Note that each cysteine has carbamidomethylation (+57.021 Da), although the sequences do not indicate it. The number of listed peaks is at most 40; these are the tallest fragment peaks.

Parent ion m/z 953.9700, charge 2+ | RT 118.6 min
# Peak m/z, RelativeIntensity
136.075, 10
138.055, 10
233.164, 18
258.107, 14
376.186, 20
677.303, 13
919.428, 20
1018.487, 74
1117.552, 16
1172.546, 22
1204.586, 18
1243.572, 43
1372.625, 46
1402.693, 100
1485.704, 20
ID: FIDEPTSVVLEVCNER
Conf.: 0.90
PTMs: only the fixed ones
Error: +5.9 ppm
Bond coverage: 7 of 15
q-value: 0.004
Protein match: Erythrocyte membrane antigen 1 (PBANKA_1000600, A0A509AKD8)
Position in protein: 70-85
Residues whose order the peaks leave open: F1-D3, P5-T6, L10-E11, V12-R16
Peak assignments: {"1402.693": "y12", "1018.487": "y8", "919.428": "y7", "376.186": "b3", "1204.586": "y10", "233.164": "a2", "1117.552": "y9", "677.303": "y5"}

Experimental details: Enzyme: trypsin. MS/MS acquired on Q Exactive Plus.